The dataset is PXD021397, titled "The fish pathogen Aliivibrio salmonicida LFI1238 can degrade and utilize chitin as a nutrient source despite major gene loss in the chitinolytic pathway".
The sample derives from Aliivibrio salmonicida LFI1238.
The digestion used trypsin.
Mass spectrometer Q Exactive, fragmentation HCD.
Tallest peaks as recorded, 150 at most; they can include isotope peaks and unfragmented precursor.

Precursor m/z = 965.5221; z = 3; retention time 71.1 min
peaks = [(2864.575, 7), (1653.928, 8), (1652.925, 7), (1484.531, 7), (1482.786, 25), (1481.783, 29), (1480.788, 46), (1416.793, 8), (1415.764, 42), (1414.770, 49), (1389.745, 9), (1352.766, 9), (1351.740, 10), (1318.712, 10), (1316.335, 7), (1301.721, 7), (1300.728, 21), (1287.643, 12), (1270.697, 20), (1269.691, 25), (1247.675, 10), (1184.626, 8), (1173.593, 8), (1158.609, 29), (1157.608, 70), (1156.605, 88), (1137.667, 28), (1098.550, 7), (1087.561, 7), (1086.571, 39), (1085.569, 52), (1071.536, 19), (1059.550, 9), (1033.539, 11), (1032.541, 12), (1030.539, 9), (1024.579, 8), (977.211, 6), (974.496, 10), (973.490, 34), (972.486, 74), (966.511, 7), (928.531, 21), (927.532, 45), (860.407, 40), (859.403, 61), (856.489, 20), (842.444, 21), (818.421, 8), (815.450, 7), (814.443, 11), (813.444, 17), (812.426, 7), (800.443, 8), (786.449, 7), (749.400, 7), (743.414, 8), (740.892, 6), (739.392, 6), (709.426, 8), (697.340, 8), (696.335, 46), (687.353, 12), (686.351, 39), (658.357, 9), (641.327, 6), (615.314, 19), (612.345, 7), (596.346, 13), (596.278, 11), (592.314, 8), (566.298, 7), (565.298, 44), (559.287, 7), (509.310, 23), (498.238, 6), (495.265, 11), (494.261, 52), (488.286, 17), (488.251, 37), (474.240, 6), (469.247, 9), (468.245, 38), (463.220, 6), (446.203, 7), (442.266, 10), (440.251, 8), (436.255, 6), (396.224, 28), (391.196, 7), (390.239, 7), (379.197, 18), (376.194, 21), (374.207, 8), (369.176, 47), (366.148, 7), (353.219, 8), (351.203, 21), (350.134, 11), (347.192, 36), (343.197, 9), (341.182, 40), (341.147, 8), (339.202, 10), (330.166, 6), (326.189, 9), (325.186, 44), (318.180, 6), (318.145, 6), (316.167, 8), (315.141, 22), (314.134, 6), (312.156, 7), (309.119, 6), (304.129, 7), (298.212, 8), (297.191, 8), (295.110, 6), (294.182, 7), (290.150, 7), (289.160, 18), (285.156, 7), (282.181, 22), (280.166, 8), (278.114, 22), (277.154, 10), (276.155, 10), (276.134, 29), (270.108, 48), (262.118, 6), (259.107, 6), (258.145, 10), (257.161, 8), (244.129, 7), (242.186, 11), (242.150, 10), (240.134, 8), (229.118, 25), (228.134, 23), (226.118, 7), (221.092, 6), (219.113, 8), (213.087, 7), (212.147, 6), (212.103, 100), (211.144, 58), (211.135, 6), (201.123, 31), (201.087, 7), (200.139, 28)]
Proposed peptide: IKPGDVVFAPLYNPNIALLYMAFAEK
P(correct): 0.99
Modifications: none
Molecular formula: C139H212N30O35S
Calculated mass: 2893.5452 Da
Precursor error: -0.3 ppm
Bonds covered: 18 of 25
Measured neutral mass: 2893.544 Da
Peak assignments:
242.19: b2+
258.15: y2-H2O+
270.11: internal PGD
276.16: y2+
282.18: internal APL
290.15: internal AFA
298.21: internal IAL
316.17: internal FAP
318.18: internal VFA
325.19: internal PNI
326.19: internal PNI 13C
330.17: y3-NH3+
347.19: y3+
366.15: internal YMA
369.18: internal PGDV
374.21: internal PLY
390.24: internal LLY
391.20: internal LYN
396.22: internal PNIA
468.25: internal PGDVV
469.25: internal PGDVV 13C
488.25: internal PLYN
494.26: y4+
495.27: y4+ 13C
509.31: internal PNIAL
565.30: y5+
566.30: y5+ 13C
615.31: internal PGDVVF
696.34: y6+
697.34: y6+ 13C
709.43: b7+
740.89: y13++
813.44: b15++
856.49: b8+
859.40: y7+
860.41: y7+ 13C
927.53: b9+
928.53: b9+ 13C
972.49: y8+
973.49: y8+ 13C
974.50: y8+ 13C2
1024.58: b10+
1085.57: y9+
1086.57: y9+ 13C
1137.67: b11+
1156.61: y10+
1157.61: y10+ 13C
1158.61: y10+ 13C2
1269.69: y11+
1270.70: y11+ 13C
1300.73: b12+
1301.72: b12+ 13C
1414.77: b13+
1415.76: b13+ 13C
1480.79: y13+
1481.78: y13+ 13C
1482.79: y13+ 13C2